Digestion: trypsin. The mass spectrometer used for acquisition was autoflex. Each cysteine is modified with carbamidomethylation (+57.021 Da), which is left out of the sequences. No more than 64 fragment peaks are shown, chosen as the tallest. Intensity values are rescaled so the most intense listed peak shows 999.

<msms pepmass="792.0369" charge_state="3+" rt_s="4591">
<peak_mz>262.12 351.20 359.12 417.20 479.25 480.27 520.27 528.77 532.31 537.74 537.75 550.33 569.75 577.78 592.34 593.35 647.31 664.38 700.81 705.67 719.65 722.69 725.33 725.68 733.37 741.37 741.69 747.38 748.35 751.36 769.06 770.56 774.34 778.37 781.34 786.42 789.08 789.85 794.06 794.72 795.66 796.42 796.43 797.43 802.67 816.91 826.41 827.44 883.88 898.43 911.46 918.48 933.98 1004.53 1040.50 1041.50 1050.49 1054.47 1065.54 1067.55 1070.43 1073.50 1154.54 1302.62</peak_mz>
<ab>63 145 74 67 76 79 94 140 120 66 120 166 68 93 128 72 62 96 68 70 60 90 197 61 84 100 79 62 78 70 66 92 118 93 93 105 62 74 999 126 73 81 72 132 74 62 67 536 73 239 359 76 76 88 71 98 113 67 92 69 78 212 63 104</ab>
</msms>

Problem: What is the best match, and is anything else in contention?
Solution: IHIVSNYMDFNEDGFLQGFK - 99%

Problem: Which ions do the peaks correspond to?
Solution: [(351.20, "y3"), (359.12, "NED internal"), (479.25, "y4"), (550.33, "b5"), (577.78, "y10^2"), (592.34, "y5"), (664.38, "b6"), (774.34, "y13^2"), (781.34, "b13-NH3^2"), (789.85, "b13^2"), (796.43, "y7"), (827.44, "b7"), (911.46, "y8"), (1040.50, "y9"), (1073.50, "b9"), (1154.54, "y10")]

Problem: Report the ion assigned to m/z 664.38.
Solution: The peak at m/z 664.38 is b6: the first 6 residues (IHIVSN), charge 1+.

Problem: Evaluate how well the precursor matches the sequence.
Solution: A theoretical m/z of 792.0439 puts the error at -8.9 ppm.

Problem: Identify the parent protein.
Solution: 7-methylguanosine phosphate-specific 5'-nucleotidase (NT5C3B, Q969T7), residues 177 to 196.

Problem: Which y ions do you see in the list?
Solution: y3, y4, y5, y7, y8, y9, y10 and y13.